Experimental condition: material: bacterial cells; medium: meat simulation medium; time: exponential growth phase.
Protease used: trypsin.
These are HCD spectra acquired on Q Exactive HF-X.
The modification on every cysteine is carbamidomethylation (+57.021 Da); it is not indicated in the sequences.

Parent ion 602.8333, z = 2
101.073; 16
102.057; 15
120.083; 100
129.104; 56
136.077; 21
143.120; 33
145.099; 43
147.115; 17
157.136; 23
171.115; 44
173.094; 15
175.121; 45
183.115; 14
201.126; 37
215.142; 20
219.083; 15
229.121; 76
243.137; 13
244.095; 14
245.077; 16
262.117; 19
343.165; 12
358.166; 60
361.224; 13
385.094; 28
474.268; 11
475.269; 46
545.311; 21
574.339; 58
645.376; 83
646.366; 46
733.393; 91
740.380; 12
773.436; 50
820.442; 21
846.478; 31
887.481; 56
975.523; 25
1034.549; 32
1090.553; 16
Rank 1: VAFNQAVNSVR (0.99)
PTMs: none | Theoretical neutral mass: 1203.6360 Da | Precursor mass error: +13.3 ppm | Explained intensity: 42% | Taxon: Carnobacterium divergens | Observed mass: 1203.652 Da | Stretches of unproven order: V1-A2, S9-V10
Explained peaks:
101.073  imm Q
120.083  imm F
143.120  a2
171.115  b2
175.121  y1
361.224  y3
475.269  y4
574.339  y5
645.376  y6
773.436  y7
887.481  y8
1034.549  y9